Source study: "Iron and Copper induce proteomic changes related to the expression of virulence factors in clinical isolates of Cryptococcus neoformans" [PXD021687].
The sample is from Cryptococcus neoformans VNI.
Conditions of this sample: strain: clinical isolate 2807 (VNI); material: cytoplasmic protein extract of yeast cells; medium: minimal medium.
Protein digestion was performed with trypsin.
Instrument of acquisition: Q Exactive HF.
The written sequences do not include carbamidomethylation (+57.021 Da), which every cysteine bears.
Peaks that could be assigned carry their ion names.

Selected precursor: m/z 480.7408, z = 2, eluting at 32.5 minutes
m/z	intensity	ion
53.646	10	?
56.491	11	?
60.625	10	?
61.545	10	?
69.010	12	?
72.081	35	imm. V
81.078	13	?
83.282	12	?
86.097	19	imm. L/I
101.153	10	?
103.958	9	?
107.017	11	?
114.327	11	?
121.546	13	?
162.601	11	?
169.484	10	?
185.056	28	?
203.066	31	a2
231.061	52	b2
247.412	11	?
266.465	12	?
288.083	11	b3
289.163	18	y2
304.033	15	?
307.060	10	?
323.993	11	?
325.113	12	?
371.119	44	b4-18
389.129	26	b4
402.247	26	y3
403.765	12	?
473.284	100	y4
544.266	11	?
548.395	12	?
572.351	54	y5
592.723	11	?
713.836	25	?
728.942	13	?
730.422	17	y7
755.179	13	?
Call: DDGTVAINR
Certainty: confident, 99%
Elemental formula: C38H65N13O16; Monoisotopic mass: 959.4672 Da; Intensity explained: 56%; Protein's organism: Cryptococcus neoformans; Residues whose order the peaks leave open: N8-R9